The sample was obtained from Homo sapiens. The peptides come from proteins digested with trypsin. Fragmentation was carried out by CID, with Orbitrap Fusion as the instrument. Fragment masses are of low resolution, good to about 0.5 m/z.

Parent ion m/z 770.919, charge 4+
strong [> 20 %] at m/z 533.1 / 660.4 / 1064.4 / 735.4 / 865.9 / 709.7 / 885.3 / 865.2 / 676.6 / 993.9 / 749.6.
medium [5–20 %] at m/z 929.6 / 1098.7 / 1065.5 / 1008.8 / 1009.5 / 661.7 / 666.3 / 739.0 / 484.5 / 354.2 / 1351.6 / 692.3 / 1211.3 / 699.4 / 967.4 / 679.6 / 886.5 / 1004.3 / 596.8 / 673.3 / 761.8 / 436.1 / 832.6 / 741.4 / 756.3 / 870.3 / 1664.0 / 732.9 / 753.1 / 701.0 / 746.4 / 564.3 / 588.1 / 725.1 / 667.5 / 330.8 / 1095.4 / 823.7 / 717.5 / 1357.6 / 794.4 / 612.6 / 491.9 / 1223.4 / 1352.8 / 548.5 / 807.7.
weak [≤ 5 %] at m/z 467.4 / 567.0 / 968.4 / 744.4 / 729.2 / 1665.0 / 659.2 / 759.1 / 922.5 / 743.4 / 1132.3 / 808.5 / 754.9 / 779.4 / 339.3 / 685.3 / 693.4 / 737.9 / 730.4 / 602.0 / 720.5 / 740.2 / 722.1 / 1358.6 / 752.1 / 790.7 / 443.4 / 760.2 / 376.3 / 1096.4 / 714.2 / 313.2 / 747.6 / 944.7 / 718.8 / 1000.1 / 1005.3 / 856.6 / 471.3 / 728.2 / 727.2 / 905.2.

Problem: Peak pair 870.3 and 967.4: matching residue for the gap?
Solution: The difference is 97.1, which corresponds to proline (P), residue mass 97.1.

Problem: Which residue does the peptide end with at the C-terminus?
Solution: It is arginine (R).

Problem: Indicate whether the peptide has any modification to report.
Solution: Yes, report acetylation on the N-terminus, oxidation on M1 and a TMT 6/10/11-plex tag on K3.

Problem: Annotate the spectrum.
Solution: [(870.3, "y8+"), (967.4, "y9+"), (484.5, "y9++"), (1064.4, "y10+"), (533.1, "y10++"), (709.7, "y13++"), (865.9, "y16++"), (929.6, "y17++"), (993.9, "y18++"), (1098.7, "y20++"), (1211.3, "y22++"), (660.4, "b3+"), (885.3, "b5+"), (1095.4, "b7+"), (1351.6, "b9+"), (676.6, "b9++"), (1008.8, "b15++"), (886.5, "b5+ isotope"), (968.4, "y9+ isotope"), (1065.5, "y10+ isotope"), (1096.4, "b7+ isotope"), (1352.8, "b9+ isotope")]

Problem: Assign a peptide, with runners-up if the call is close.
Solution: [Acetyl]-M[Oxidation]LK[TMT6plex]PQPLQQPSQPQQPPPTQQAVAR - 0.99